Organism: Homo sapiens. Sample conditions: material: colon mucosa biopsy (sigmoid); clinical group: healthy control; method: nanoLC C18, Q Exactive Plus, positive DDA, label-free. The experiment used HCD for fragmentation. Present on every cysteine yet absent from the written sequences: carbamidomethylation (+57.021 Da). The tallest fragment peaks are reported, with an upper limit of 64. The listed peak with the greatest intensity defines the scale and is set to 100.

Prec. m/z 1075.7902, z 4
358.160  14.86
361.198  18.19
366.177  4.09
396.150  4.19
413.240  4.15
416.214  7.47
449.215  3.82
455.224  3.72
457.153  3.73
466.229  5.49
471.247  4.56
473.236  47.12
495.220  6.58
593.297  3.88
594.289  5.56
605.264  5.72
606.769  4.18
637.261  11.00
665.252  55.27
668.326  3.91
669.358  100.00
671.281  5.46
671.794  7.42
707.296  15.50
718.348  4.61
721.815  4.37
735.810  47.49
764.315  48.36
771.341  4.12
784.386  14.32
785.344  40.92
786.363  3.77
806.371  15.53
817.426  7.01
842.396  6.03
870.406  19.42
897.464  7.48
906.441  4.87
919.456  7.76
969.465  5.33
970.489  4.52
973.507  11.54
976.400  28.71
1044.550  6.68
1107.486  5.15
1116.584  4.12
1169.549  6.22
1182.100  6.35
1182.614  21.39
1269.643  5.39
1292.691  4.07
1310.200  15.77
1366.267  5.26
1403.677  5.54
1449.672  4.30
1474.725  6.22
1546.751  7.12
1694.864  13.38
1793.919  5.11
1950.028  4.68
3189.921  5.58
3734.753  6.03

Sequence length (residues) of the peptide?
Peptide length = 40 residues.

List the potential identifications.
[Gln->pyro-Glu]-QDTEAHVPDVHEEVLGVVPITTLGPHNYCVILDPVGPDGK
Reliability: 99%
Not ruled out: none

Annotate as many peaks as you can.
358.16 -> internal EEV | 366.18 -> internal VHE | 396.15 -> internal HEE | 413.24 -> internal PITT | 416.21 -> y4+ | 449.22 -> internal HVPD | 455.22 -> y5-H2O+ | 457.15 -> b4+ | 466.23 -> internal PVGPD | 471.25 -> internal EEVL | 473.24 -> y5+ | 495.22 -> internal VHEE | 594.29 -> y16+++ | 606.77 -> b11++ | 637.26 -> a6+ | 665.25 -> b6+ | 669.36 -> y7+ | 671.28 -> b12++ | 707.30 -> internal PDVHEE | 718.35 -> y20+++ | 735.81 -> b13++ | 764.32 -> b7+ | 784.39 -> y8+ | 785.34 -> b14++ | 842.40 -> y15++ | 870.41 -> b16++ | 897.46 -> y9+ | 919.46 -> y17++ | 969.47 -> b18++ | 976.40 -> b9+ | 1182.10 -> y22++ | 1269.64 -> y12+ | 1546.75 -> y14+

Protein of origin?
Major vault protein (MVP, Q14764), residues 254 to 293.